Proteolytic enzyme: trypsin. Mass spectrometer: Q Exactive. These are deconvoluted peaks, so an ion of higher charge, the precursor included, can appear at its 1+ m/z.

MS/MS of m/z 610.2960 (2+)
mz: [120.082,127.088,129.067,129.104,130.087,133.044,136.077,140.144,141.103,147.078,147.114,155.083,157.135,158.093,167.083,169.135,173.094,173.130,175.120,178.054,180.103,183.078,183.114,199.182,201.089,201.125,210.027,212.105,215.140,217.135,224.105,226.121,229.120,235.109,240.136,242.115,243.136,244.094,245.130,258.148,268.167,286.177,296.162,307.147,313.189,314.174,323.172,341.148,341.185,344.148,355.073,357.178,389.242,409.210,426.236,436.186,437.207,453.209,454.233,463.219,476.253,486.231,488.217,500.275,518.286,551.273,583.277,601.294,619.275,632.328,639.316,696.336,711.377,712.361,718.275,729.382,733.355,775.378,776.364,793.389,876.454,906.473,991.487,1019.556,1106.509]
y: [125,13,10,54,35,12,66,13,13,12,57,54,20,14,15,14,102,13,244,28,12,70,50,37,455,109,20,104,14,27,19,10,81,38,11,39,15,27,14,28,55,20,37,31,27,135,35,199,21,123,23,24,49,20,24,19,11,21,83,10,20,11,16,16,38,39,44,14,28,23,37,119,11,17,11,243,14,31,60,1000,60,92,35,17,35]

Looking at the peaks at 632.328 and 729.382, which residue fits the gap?
Observed 97.054, residue mass 97.053, matched to proline (P).

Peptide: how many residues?
The peptide has 10 residues.

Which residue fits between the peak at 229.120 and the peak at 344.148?
The observed gap, 115.028, agrees with the residue mass of aspartate (D), 115.027.

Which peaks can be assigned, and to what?
y1 +K (147.114) | y3 +LE (389.242) | y4 +E (518.286) | y5 +N (632.328) | y6 +P (729.382) | y7 +F (876.454) | y8 +D (991.487) | y9 +D (1106.509) | b2 +ID (229.120) | b3 +D (344.148) | y1-H2O (129.104) | y1-NH3 (130.087) | y2-H2O (258.148) | y4-H2O (500.275) | y6-H2O (711.377) | y6-NH3 (712.361) | a2 (201.125) | prec-H2O^2 (601.294) | internal-PNE (341.148) | internal-NEL (357.178) | internal-PNEL (454.233) | internal-FPNE (488.217) | internal-PNELE (583.277) | F immonium (120.082)

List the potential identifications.
1) IDDFPNELEK (0.99)

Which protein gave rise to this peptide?
Lymphoid-specific helicase (HELLS, Q9NRZ9), residues 521 to 530.

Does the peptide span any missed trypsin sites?
Missed sites: 0.

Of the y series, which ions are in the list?
y1, y3, y4, y5, y6, y7, y8 and y9.